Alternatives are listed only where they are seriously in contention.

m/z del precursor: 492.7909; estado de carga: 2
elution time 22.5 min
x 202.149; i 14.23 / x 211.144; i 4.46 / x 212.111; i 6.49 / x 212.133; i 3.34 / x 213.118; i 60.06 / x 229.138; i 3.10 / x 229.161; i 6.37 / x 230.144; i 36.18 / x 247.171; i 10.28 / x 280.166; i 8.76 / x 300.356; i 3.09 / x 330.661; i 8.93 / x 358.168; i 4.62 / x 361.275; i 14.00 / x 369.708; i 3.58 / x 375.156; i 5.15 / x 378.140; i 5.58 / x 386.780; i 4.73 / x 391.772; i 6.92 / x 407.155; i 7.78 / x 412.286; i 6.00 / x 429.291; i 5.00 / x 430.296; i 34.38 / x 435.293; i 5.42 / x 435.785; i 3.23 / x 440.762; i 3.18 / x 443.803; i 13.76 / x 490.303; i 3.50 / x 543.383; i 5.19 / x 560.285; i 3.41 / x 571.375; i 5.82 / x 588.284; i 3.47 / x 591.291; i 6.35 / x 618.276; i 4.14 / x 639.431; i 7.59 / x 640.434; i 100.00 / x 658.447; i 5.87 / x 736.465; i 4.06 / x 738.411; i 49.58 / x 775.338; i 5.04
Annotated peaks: int(PL) at 211.144, b4^2 at 229.161, b2-NH3 at 230.144, b2 at 247.171, y3 at 361.275, y6^2 at 369.708, int(PLS[Phospho]) at 378.140, y7-H3PO4^2 at 386.780, y4-H3PO4 at 430.296, parent-H3PO4^2 at 443.803, y5-H3PO4 at 543.383, int(PLS[Phospho]PI) at 588.284, y6-H3PO4 at 640.434, b7-H3PO4 at 736.465, y6 at 738.411
Assignment: NK[Label:2H(4)]PLS[Phospho]PIK[Label:2H(4)], 99%
Modified residues: a SILAC label on K2, phosphorylation on S5 and a SILAC label on K8 | Formula: C41H66[2H]8N11O14P | Calculated mass: 983.5656 Da | Intensity explained: 60% | Bond coverage: 3 of 7 | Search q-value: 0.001 | Protein: Replication factor C subunit 1 (RFC1, P35251) | Observed mass: 983.567 Da | Order not fixed by the main ion series: N1-K2, P3-L4, P6-K8

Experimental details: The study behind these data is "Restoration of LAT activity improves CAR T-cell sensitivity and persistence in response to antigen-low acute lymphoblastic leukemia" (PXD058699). The biological source of the sample is Homo sapiens. The sample: strain: Jurkat (CD22BBz CAR clone) co-incubated with NALM6; material: cells; time: 15 min co-incubation; extract: phosphopeptides (TiO2 and Fe-NTA enrichment); fraction: high pH fraction 6. Digest: trypsin. The peptide ions were fragmented by HCD; the mass spectrometer was Q Exactive HF-X.